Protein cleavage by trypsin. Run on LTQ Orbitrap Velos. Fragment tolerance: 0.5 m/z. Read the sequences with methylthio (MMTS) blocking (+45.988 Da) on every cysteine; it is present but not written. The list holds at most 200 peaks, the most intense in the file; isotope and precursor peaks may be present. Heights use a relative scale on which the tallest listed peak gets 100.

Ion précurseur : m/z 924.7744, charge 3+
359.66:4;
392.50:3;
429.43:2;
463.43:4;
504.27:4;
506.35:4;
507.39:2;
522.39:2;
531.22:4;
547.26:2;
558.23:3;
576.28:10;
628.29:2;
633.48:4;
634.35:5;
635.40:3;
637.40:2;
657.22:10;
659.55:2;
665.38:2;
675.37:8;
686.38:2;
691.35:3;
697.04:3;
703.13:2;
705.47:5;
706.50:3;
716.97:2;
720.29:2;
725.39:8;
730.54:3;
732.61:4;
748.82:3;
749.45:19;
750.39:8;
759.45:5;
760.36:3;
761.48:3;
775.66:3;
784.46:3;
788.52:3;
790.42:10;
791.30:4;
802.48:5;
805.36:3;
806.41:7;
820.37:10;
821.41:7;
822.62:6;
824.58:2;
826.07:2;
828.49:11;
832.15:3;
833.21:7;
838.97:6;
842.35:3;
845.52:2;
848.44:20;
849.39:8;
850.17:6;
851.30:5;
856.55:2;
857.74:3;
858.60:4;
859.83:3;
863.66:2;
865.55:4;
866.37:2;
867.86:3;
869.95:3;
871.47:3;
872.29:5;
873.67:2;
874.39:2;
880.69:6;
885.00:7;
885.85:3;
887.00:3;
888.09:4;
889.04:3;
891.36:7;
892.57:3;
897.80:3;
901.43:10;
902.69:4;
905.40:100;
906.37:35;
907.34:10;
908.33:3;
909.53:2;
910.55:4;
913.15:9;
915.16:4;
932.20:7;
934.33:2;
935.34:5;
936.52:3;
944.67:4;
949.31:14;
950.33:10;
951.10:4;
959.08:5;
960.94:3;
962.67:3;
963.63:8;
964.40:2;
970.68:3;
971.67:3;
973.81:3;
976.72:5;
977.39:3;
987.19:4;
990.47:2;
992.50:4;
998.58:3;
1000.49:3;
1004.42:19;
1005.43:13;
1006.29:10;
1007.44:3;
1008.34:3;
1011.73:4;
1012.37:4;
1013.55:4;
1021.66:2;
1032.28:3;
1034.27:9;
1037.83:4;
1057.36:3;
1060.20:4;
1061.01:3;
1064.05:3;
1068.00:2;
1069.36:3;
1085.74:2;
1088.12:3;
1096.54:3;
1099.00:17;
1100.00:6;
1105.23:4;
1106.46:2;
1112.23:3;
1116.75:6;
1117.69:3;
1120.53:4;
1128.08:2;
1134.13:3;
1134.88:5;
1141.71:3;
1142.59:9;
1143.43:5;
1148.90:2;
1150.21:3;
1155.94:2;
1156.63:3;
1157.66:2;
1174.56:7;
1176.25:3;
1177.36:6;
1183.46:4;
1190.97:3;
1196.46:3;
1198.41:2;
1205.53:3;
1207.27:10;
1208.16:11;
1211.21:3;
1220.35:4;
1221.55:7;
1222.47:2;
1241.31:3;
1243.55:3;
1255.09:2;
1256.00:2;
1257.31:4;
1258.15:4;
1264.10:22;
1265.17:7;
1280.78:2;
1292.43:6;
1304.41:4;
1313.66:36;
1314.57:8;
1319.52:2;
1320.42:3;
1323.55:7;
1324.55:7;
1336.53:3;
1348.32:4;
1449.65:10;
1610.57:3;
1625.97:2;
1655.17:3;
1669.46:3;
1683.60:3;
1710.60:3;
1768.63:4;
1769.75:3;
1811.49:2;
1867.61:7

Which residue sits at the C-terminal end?
K, lysine.

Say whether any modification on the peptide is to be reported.
Nope.

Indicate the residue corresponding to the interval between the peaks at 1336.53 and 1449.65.
Observed difference: 113.12. Matching residue: leucine or isoleucine (L/I). Residue mass: 113.08.

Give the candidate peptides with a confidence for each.
YVEAIEDVPCGNICGLVGVDQFLVK (99%)

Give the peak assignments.
905.40 = y8 | 1313.66 = b24^2 | 906.37 = y8 isotope | 1264.10 = b23^2 | 848.44 = y7 | 1004.42 = y9 | 749.45 = y6 | 1099.00 = y20^2 | 1005.43 = y9 isotope | 828.49 = b15^2 | 901.43 = b8-18 | 820.37 = b7 | 576.28 = b5 | 1207.27 = b22^2 | 1449.65 = b13 | 1034.27 = y19^2 | 750.39 = y6 isotope | 725.39 = b13^2 | 849.39 = y7 isotope | 821.41 = b7 isotope | 634.35 = y5 | 1768.63 = b16 | 506.35 = y4 | 1336.53 = b12 | 1769.75 = b16 isotope | 635.40 = y5 isotope

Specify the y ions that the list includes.
y4, y5, y6, y7, y8, y9, y19 and y20.

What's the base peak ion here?
Identity of m/z 905.40: y8 - the last 8 residues (GVDQFLVK), charge 1+.

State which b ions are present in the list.
b5, b7, b12, b13, b15, b16, b22, b23 and b24.

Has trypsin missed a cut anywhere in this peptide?
There are none.